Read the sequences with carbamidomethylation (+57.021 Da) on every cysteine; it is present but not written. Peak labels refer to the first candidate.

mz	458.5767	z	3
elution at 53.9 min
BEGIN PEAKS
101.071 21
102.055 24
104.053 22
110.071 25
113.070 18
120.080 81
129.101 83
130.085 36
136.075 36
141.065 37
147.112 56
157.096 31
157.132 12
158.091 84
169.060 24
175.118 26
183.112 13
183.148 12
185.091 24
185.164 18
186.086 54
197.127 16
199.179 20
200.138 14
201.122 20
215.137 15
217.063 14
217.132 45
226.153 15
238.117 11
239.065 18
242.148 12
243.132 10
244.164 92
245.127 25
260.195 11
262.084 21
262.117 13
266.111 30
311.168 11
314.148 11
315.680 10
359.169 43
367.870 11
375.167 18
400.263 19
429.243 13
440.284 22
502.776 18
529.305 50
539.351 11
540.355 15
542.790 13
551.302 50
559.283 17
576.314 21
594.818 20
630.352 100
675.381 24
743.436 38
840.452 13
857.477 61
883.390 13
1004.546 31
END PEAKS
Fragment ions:
147.11,y1 +K
244.16,y2 +P
400.26,y3 +R
529.31,y4 +E
630.35,y5 +T
315.68,y5++
743.44,y6 +L
857.48,y7 +N
429.24,y7++
1004.55,y8 +F
502.78,y8++
551.30,y9++ +P
367.87,y9+++
594.82,y10++ +S
186.09,b2 +NA
129.10,y1-H2O
130.09,y1-NH3
226.15,y2-H2O
840.45,y7-NH3
542.79,y9-NH3++
169.06,b2-NH3
158.09,a2
157.10,int(SP-CO)
185.09,int(SP)
197.13,int(LT-H2O)
215.14,int(LT)
217.13,int(PF-CO)
245.13,int(PF)
262.12,int(FN)
359.17,int(PFN)
102.06,E immonium
120.08,F immonium
Peptide: NASPFNLTERPK (99%)
Modifications: none
Mass error: -1.2 ppm
Share of listed intensity explained: 67%
Backbone bonds with an ion: 10 of 11
Protein: Ecm29 proteasome adaptor and scaffold (ECPAS, A0A671YEI5)
Protein positions: 151-162
Organism: Sparus aurata
Neutral mass: 1372.708 Da
Residues whose order the peaks leave open: N1-A2

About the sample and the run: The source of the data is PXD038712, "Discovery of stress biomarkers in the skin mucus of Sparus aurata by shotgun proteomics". Origin (species): Sparus aurata. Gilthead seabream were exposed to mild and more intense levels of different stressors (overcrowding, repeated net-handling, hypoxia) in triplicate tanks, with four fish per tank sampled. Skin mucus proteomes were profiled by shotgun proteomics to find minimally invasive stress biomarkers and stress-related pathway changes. Sample conditions: material: skin mucus; treatment: repeated net-handling. Proteins were cut into peptides with trypsin. The mass spectrometer used for acquisition was Q Exactive.